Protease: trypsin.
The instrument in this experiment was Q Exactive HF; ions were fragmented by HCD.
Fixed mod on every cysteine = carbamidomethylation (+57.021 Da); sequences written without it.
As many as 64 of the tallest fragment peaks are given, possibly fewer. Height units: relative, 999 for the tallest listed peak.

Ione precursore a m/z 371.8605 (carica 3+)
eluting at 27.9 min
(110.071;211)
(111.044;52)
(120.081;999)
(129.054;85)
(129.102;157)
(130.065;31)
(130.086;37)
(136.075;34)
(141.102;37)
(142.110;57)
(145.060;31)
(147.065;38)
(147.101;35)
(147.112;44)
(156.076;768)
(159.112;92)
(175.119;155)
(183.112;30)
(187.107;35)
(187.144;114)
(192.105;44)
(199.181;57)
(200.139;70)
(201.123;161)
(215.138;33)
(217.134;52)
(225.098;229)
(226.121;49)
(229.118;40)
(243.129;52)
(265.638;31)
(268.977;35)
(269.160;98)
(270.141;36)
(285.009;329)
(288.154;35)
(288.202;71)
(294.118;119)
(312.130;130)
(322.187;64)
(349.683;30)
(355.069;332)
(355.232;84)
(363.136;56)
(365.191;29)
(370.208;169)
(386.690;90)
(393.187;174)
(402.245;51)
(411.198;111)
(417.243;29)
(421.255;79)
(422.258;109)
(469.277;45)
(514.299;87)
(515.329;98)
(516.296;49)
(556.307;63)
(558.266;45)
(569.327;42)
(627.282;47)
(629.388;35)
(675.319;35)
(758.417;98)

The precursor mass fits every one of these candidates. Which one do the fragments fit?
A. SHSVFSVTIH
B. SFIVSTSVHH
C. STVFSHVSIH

Choice A (SHSVFSVTIH). b and y ions with a match: 9 for A, 1 for B and 3 for C.

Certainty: 0.99
Peaks accounted for: immonium H 110.071, immonium F 120.081, y1 156.076, int. SV-CO 159.112, int. VT-H2O 183.112, int. SV 187.107, int. TI-CO 187.144, int. VT 201.123, int. TI 215.138, b2 225.098, y2 269.160, int. SVT 288.154, b3-H2O 294.118, b3 312.130, y3 370.208, b4-H2O 393.187, b4 411.198, y4 469.277, y5 556.307, b5 558.266, b6-H2O 627.282